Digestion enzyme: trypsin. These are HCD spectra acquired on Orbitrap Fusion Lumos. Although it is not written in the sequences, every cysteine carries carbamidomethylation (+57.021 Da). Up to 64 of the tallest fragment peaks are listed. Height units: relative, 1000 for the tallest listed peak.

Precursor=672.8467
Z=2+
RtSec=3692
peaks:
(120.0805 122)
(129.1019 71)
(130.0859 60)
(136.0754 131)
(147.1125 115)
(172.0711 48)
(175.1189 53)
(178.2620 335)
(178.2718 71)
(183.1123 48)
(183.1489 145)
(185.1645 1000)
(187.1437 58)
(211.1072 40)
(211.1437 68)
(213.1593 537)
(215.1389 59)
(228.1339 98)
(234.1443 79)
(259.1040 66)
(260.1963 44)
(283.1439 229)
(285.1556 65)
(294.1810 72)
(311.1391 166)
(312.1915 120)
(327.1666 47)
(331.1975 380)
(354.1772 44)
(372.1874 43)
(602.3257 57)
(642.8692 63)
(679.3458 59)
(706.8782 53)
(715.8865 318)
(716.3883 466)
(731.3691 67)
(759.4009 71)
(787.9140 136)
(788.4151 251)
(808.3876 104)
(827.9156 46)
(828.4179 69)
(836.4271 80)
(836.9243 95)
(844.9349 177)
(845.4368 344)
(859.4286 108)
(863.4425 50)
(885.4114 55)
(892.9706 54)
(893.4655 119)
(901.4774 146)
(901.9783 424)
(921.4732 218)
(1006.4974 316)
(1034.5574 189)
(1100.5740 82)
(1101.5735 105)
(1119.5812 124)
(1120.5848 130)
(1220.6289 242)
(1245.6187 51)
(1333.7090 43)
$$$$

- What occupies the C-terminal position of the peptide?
  Lysine, written K.

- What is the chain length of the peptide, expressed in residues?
  Residue count: 11.

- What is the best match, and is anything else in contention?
  YFILESNSMLK
How sure: 0.99
Alternative assignments: -

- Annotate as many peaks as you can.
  {"y1": 147.1125, "y2": 260.1963, "y6": 679.3458, "y7": 808.3876, "y8": 921.4732, "y9": 1034.5574, "b2": 311.1391, "y1-H2O": 129.1019, "y1-NH3": 130.0859, "a2": 283.1439, "imm(F)": 120.0805, "imm(Y)": 136.0754}
Looks chimeric with: LVINGSPITIFQERDPSK/3 at m/z 672.04, with b2 213.1593, y2 234.1443, y3 331.1975, y5 602.3257, y6 731.3691, y7 859.4286, y8 1006.4974, y9 1119.5812, y10 1220.6289, y11 1333.7090